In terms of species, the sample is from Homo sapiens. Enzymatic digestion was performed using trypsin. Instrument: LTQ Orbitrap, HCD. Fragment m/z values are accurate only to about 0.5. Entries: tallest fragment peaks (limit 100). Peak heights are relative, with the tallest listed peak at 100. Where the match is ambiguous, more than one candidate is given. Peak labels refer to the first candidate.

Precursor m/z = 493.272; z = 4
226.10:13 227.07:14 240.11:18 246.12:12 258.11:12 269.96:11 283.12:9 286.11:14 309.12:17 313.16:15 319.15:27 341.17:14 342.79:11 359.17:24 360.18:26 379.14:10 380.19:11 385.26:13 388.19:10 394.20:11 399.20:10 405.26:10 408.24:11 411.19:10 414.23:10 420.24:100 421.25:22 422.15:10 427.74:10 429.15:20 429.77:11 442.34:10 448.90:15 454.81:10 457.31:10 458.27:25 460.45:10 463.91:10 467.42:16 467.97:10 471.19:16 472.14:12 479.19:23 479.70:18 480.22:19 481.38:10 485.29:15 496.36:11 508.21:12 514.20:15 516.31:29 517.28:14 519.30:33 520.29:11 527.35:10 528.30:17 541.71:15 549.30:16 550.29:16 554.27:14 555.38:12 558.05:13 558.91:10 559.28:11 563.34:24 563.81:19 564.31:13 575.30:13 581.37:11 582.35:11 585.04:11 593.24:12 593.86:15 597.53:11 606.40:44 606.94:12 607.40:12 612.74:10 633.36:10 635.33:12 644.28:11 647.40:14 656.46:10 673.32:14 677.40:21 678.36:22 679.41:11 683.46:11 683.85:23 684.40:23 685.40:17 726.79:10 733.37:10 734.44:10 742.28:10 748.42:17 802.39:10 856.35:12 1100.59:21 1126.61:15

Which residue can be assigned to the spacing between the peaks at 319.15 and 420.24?
Here the gap is 101.09, a match for threonine (T) with its residue mass of 101.05.

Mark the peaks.
319.15 (y3); 420.24 (y4); 519.30 (y5); 606.40 (y6); 677.40 (y7); 748.42 (y8); 558.05 (y12++); 313.16 (b3); 442.34 (b4); 563.34 (b11++); 647.40 (b13++); 421.25 (y4 isotope); 520.29 (y5 isotope)

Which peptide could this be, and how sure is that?
- ALKESAKQTPAPAASVTGSR (99%)

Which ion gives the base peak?
Peak m/z 420.24 -> y4: the last 4 residues (TGSR), charge 1+.

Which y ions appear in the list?
y3, y4, y5, y6, y7, y8 and y12.

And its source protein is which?
Proliferation marker protein Ki-67 (MKI67, P46013), residues 2765 to 2784.